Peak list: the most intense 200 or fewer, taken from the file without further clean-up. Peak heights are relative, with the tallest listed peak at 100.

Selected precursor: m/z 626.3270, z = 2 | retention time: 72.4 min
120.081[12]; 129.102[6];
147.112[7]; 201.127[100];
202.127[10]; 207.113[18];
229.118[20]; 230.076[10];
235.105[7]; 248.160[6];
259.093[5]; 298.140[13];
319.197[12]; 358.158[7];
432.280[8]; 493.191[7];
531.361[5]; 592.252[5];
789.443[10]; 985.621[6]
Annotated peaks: 147.112 is y1 +K, 248.160 is y2 +T, 319.197 is y3 +A, 432.280 is y4 +I, 789.443 is y7 +EEV, 229.118 is b2 +DL, 592.252 is b5 +SFE, 129.102 is y1-18, 298.140 is b3-18, 201.127 is a2, 207.113 is internal SF-28, 235.105 is internal SF, 259.093 is internal EE, 358.158 is internal EEV, 493.191 is internal SFEE, 120.081 is F immonium
Candidate peptides:
#1 DLSFEEVIATK | 99%
Mass error: +0.0 ppm; Backbone bonds with an ion: 7 of 10; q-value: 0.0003; Source protein: Oxidoreductase, pyridine nucleotide-disulfide, class I (SPD_1415, A0A0H2ZMK9); Organism: Streptococcus pneumoniae

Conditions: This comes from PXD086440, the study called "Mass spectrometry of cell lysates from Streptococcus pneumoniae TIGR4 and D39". The study's record names Streptococcus pneumoniae TIGR4 and Streptococcus pneumoniae D39. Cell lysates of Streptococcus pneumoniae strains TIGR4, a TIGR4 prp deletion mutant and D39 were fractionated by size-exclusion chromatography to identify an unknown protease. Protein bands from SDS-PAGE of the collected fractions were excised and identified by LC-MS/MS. Sample conditions: strain: TIGR4; genotype: wild type; material: cell lysate; extract: size-exclusion fractions 4-5, >10 kDa, SDS-PAGE band. Enzyme: trypsin. MS used: Q Exactive HF.